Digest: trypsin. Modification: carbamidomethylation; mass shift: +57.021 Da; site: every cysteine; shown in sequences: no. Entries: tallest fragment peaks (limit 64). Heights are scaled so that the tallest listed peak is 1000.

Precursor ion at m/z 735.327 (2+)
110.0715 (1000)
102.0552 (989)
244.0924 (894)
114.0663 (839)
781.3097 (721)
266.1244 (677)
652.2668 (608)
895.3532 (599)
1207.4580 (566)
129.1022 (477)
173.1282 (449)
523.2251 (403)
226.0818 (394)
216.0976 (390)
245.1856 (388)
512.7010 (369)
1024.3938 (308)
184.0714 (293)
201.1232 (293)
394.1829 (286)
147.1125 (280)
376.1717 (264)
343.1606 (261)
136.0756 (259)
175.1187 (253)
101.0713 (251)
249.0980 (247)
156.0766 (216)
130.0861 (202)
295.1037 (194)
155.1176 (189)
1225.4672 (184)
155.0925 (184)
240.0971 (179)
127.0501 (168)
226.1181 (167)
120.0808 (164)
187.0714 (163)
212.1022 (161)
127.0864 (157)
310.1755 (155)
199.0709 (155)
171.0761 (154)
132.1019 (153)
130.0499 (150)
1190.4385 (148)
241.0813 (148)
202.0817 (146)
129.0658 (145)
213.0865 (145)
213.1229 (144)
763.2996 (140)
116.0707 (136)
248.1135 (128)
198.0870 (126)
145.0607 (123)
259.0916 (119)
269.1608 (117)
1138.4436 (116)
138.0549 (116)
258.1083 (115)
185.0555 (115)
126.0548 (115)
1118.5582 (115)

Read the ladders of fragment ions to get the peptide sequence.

Given a precursor m/z of 735.327 and a charge of 2+, the neutral mass equals 1468.639 Da.

The b series is read from the N-terminus and starts from a proton (1.007):
b2 266.1244: +265.1171 = a gap that could be H + Q
b3 394.1829: +128.0585 = Q
b4 523.2251: +129.0422 = E
b5 652.2668: +129.0417 = E
b6 781.3097: +129.0429 = E
b7 895.3532: +114.0435 = N
b8 1024.3938: +129.0406 = E
b(n) 1138.4436: +114.0498 = a mass that would fit N, or G + G
b(n) 1225.4672: +87.0236 = S
What is left from the last b ion to MH+ less water: 226.17 = a mass that would fit L/I + L/I

So far the sequence reads [265.1171]QEEENE[114.0498]S[226.17], with masses in place of the unread parts.

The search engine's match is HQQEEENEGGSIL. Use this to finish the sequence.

265.1171: HQ, 265.117 by calculation
114.0498: GG, 114.043 by calculation
226.17: IL, 226.168 by calculation
The peptide's calculated mass is 1468.643 Da.

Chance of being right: 0.99
Ion assignments: [(101.0713, "Imm-Q"), (102.0552, "Imm-E"), (110.0715, "Imm-H"), (132.1019, "y1"), (184.0714, "internal GGS-H2O"), (202.0817, "internal GGS"), (226.0818, "internal EGG-H2O"), (244.0924, "internal EGG"), (245.1856, "y2"), (248.1135, "b2-H2O"), (249.0980, "b2-NH3"), (266.1244, "b2"), (376.1717, "b3-H2O"), (394.1829, "b3"), (512.7010, "b8++"), (523.2251, "b4"), (652.2668, "b5"), (763.2996, "b6-H2O"), (781.3097, "b6"), (895.3532, "b7"), (1024.3938, "b8"), (1138.4436, "b10"), (1207.4580, "b11-H2O"), (1225.4672, "b11")]